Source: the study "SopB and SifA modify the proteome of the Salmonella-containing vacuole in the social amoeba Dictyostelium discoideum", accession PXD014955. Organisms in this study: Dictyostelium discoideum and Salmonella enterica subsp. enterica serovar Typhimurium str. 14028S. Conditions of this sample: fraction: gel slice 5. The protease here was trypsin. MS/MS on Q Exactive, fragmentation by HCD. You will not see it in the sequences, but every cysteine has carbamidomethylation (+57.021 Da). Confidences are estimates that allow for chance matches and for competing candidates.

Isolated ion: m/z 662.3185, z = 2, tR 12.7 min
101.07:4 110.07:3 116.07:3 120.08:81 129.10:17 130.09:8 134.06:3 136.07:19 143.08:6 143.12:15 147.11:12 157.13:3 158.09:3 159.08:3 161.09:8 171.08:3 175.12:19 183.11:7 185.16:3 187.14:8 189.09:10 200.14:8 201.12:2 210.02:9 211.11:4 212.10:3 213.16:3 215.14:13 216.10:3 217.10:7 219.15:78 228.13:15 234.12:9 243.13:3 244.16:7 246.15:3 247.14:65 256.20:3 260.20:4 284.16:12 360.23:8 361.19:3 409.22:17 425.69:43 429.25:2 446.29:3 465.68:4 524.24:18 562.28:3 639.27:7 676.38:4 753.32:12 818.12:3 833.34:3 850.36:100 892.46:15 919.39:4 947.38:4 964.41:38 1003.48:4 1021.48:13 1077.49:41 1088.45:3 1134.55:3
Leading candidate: FVLNPNDDYAR, probability 99%
Modified residues: none
Theoretical neutral mass: 1322.6255 Da
Mass error: -2.3 ppm
Cleavages seen: 9 of 10
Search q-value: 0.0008
Source protein: Probable hydroxyacid-oxoacid transhydrogenase, mitochondrial (adhfe1, Q54GJ7)
Location: 376-386
Stretches of unproven order: F1-V2
Interpreted peaks: 850.36 is y7, 120.08 is Imm-F, 219.15 is a2, 247.14 is b2, 425.69 is y7^2+, 1077.49 is y9, 964.41 is y8, 136.07 is Imm-Y, 175.12 is y1, 524.24 is y4, 409.22 is y3, 228.13 is int(LN), 753.32 is y6, 200.14 is int(LN-CO), 360.23 is b3, 639.27 is y5, 947.38 is y8-NH3, 185.16 is int(VL-CO), 212.10 is int(NP), 246.15 is y2, 213.16 is int(VL), 158.09 is y1-NH3, 833.34 is y7-NH3